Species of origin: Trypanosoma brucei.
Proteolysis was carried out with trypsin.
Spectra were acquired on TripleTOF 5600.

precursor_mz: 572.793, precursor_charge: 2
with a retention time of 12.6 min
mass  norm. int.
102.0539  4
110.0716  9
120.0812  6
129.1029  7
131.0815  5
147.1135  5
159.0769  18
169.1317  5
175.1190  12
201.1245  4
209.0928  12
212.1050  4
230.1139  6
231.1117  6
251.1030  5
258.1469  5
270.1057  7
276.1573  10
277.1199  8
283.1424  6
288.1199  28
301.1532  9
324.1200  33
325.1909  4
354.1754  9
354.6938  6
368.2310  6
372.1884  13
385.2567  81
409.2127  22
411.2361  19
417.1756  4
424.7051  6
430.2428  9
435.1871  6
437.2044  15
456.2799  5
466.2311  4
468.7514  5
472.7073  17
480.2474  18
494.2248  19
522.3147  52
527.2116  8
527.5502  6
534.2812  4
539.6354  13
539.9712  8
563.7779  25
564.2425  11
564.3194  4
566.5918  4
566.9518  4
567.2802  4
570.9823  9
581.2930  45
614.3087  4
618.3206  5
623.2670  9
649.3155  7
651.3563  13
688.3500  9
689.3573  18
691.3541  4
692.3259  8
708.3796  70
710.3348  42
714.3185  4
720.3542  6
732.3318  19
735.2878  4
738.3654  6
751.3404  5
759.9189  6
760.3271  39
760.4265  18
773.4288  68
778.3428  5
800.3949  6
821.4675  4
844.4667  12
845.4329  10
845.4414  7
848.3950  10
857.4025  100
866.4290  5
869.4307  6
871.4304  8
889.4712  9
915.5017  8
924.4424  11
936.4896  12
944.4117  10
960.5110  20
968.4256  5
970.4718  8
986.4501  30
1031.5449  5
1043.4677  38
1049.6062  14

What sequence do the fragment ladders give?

In neutral form, the 2+ precursor at m/z 572.793 has a mass of 1143.571 Da.

Here is the y series, read from the C-terminus and starting from water plus a proton (19.018):
y1 175.1190: +156.1012 = R
y3 385.2567: +210.1377 = a gap, perhaps L/I + P
y4 522.3147: +137.0580 = H
y5 651.3563: +129.0416 = E
y6 708.3796: +57.0233 = G
y7 821.4675: +113.0879 = L/I
y8 936.4896: +115.0221 = D
Last y -> MH+ (whole peptide): 208.09 = a gap, perhaps A + H

b series, N-terminal residue first, counted from a proton (1.007):
b2 209.0928: +208.0855 = a gap, perhaps A + H
b3 324.1200: +115.0272 = D
b4 437.2044: +113.0844 = L/I
b5 494.2248: +57.0204 = G
b6 623.2670: +129.0422 = E
b7 760.3271: +137.0601 = H
b9 970.4718: +210.1447 = a gap, perhaps L/I + P
End of the b ladder to MH+ - H2O: 156.10 = R

Sequence with mass gaps: <208.0855>DLGEH<210.1447>R. I and L are not distinguished.

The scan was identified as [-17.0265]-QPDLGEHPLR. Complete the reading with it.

Gap 208.0855 -> [-17.0265]-QP (208.085)
Gap 210.1447 -> PL (210.137)
Its calculated mass is 1143.567 Da, and the precursor gives 1143.571.

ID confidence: 0.99
Peak annotations: 175.1190 y1; 385.2567 y3; 522.3147 y4; 651.3563 y5; 708.3796 y6; 354.6938 y6++; 821.4675 y7; 411.2361 y7++; 936.4896 y8; 468.7514 y8++; 209.0928 b2; 324.1200 b3; 437.2044 b4; 494.2248 b5; 623.2670 b6; 760.3271 b7; 970.4718 b9; 368.2310 y3-NH3; 691.3541 y6-NH3; 466.2311 a5; 732.3318 a7; 102.0539 imm(E); 110.0716 imm(H)